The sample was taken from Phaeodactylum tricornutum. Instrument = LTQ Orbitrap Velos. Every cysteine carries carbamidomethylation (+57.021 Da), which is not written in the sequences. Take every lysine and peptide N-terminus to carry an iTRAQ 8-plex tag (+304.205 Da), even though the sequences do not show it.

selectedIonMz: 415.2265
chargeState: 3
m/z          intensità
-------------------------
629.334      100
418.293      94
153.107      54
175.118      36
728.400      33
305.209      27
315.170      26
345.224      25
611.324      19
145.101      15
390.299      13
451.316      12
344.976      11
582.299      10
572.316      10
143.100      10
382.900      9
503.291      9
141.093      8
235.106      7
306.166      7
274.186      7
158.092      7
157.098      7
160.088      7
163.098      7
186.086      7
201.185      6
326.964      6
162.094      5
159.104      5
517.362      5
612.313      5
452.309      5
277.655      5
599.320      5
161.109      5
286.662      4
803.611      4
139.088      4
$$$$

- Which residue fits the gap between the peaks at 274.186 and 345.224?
  The residue mass of alanine (A) is 71.037, which matches the gap of 71.038.

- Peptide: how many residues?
  Length: 9 residues.

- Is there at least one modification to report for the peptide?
  Yes: phosphorylation on S4.

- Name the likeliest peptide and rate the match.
  IVGS[Phospho]SAAVR
Chance of being right: 0.90
Competing matches: IVGSS[Phospho]AAVR 0.10
Too few site-determining ions to place the modification firmly.

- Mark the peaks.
  - internal VG, 157.098
- y1-NH3, 158.092
- y1, 175.118
- y2, 274.186
- y6-H3PO4++, 286.662
- intact tag, 305.209
- y7-H3PO4++, 315.170
- y3, 345.224
- a1, 390.299
- b1, 418.293
- y5, 503.291
- b2, 517.362
- y6-H3PO4, 572.316
- y7-H3PO4, 629.334
- y8-H3PO4, 728.400

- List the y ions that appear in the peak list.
  y1, y2, y3 and y5.